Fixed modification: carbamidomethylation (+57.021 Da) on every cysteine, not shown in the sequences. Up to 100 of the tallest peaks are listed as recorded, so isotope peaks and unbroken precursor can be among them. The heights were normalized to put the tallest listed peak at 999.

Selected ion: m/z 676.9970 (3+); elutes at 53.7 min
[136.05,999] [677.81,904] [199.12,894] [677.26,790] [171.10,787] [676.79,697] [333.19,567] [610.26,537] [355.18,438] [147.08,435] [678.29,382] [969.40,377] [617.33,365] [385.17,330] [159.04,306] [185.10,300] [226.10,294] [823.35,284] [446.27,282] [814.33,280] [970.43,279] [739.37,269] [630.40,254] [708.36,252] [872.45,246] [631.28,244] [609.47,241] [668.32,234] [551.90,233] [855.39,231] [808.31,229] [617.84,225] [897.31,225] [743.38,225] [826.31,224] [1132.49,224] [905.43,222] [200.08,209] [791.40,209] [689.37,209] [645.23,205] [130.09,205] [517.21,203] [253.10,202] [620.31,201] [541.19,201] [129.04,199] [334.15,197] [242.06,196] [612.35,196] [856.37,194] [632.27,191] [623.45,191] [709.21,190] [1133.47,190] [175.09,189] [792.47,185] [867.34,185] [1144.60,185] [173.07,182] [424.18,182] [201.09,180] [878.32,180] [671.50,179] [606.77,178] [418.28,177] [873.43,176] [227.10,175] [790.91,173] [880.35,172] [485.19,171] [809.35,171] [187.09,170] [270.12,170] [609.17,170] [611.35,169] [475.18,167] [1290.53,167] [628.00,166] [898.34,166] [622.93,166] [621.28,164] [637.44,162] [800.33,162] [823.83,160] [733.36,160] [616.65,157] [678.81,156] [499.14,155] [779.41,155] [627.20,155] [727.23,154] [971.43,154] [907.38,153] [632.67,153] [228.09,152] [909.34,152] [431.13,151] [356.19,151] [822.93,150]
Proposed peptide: VVADPQESAYNM(+15.99)VYLWK (99%)
Calculated monoisotopic mass: 2027.9663 Da | Matched intensity: 38% | Measured neutral mass: 2027.969 Da
Annotated peaks: 147.08 is y1, 333.19 is y2, 446.27 is y3, 609.17 is y4, 708.36 is y5, 355.18 is y5++, 855.39 is y6, 969.40 is y7, 1132.49 is y8, 1290.53 is y10, 823.35 is y13++, 199.12 is b2, 270.12 is b3, 385.17 is b4, 610.26 is b6, 739.37 is b7, 826.31 is b8, 897.31 is b9, 129.04 is y1-H2O, 130.09 is y1-NH3, 808.31 is b8-H2O, 171.10 is a2, 880.35 is y14++ or b9-NH3, 136.05 is imm(Y), 159.04 is imm(W), 611.35 is b6 isotope, 898.34 is b9 isotope, 970.43 is y7 isotope, 1133.47 is y8 isotope

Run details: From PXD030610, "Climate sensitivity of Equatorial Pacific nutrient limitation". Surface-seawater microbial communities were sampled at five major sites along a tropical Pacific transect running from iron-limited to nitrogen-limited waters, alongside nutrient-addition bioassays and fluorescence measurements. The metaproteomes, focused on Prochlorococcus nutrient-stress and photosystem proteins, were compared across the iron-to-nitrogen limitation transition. The sample was digested using trypsin. Data acquired on Orbitrap Fusion. Expect fragment mass errors of up to 0.5 m/z.